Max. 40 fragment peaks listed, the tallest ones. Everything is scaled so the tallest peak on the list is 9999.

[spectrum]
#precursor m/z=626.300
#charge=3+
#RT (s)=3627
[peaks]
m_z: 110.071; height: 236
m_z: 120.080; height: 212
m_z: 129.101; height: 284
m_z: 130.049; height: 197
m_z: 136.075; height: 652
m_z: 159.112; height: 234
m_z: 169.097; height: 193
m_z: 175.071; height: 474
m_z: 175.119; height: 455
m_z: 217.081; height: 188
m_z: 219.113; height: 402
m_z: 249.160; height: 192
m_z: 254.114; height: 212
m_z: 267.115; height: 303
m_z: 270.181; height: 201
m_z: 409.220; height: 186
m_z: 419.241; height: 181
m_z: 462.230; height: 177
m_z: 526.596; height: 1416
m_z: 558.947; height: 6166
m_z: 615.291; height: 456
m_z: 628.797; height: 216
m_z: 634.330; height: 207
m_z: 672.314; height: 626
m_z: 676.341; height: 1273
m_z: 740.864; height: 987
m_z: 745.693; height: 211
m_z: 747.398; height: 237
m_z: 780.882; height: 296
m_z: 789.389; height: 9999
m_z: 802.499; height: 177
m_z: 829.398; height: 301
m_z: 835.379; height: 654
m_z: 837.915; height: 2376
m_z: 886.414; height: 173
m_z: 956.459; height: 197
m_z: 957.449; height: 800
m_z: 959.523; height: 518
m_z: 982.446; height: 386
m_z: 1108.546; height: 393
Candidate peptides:
1. DSPPESRPETFTNPFR [secure]
Modified residues: none; Monoisotopic mass: 1875.8751 Da; Explained intensity: 75%; Backbone bonds with an ion: 8 of 15; Protein: Uncharacterized protein (TGME49_266630, A0A125YLZ6); Position in protein: 123-138; Order taken from the database: D1-S2, S6-R7, P8-F11, T12-N13, P14-F15
Interpreted peaks: y13^2 789.389; y14^3 558.947; y14^2 837.915; y13^3 526.596; y11^2 676.341; y12^2 740.864; a2 175.071; y1 175.119; y9 1108.546; y14-17^2 829.398; y13-17^2 780.882; immonium F 120.080; y5 634.330; ES internal 217.081; y3 419.241
Further peaks fit a co-eluting peptide: GVLFYGPPGC(cam)GK, 2+, precursor 626.31. Ions: b3 270.181; y6 615.291; y7 672.314; y8 835.379; y9 982.446

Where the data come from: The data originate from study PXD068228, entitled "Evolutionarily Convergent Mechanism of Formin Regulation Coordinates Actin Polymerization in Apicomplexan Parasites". The analysed material came from Toxoplasma gondii ME49. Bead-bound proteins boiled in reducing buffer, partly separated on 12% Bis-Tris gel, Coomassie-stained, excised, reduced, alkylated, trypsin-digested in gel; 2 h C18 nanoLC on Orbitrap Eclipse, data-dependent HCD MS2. Sample conditions: strain: ME49; extract: in-gel tryptic digest. The enzyme used for digestion was trypsin. Instrument | Orbitrap Eclipse.